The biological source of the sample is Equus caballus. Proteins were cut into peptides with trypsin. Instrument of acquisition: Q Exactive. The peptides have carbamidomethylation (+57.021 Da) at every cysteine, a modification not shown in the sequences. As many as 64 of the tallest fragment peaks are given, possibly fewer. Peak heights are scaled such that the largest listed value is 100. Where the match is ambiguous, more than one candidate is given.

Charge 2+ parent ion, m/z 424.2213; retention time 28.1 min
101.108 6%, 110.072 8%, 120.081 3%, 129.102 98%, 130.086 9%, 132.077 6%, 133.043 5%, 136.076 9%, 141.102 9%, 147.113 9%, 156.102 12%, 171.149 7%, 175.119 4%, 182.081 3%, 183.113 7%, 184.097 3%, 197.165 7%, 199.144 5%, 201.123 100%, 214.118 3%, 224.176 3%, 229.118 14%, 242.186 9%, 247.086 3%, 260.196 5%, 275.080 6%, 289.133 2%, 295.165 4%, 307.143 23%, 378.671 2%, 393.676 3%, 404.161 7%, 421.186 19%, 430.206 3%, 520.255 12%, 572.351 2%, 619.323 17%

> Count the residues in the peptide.
7 amino acid residues.

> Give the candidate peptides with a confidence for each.
DIVVNCK
Certainty: 99%

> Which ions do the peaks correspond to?
101.108 -> Imm-K, 129.102 -> y1-H2O, 130.086 -> y1-NH3, 133.043 -> Imm-C(cam), 147.113 -> y1, 171.149 -> internal VV-CO, 199.144 -> internal VV, 201.123 -> a2, 214.118 -> internal VN, 229.118 -> b2, 247.086 -> internal NC-CO, 275.080 -> internal NC, 289.133 -> y2-H2O, 307.143 -> y2, 404.161 -> y3-NH3, 421.186 -> y3, 520.255 -> y4, 619.323 -> y5

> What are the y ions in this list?
y1, y2, y3, y4 and y5.

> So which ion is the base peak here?
The signal at m/z 201.123 is annotated a2: the first 2 residues (DI), charge 1+, minus CO.

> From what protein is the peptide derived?
Histidine-rich glycoprotein (hrg, A0A915VF08), residues 239 to 245.